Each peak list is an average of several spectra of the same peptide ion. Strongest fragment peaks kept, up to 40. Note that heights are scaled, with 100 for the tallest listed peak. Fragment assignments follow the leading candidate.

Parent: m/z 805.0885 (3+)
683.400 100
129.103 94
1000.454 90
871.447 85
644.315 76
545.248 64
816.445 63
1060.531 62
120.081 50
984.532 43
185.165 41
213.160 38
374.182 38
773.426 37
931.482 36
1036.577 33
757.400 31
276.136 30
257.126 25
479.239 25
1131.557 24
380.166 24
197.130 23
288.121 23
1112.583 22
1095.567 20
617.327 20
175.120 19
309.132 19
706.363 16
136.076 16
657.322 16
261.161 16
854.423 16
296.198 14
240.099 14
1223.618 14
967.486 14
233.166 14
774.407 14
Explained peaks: Imm-F = 120.081; a(2) = 185.165; b(2) = 213.160; int QQ = 257.126; int FQ = 276.136; int SAE = 288.121; int GNH = 309.132; y(3) = 374.182; int GNHA = 380.166; y(5) = 545.248; b(5) = 617.327; y(6) = 644.315; b(6)-NH3 = 657.322; y(7) = 757.400; b(7) = 773.426; y(8)-NH3 = 854.423; y(8) = 871.447; b(9) = 931.482; y(9)-NH3 = 967.486; y(9) = 984.532; b(10) = 1060.531; y(10)-NH3 = 1095.567; y(10) = 1112.583; y(11)-NH3 = 1223.618
Peptide call: LVFQEGVSAEIQQINIVGNHAF - 0.99
Modifications: none; Molecular formula: C109H169N29O33; Theoretical neutral mass: 2412.2438 Da; Bonds covered: 12 of 21; Protein: Outer membrane protein assembly factor BamA (bamA, P0A940); Residues: 167-188; Protein's organism: Escherichia coli; Residues whose order the peaks leave open: L1-V2, F3-E5, G6-V7, S8-A9, I11-Q12, G18-N19, H20-F22

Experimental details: The sample comes from Escherichia coli. The technique used to fragment the peptides was HCD.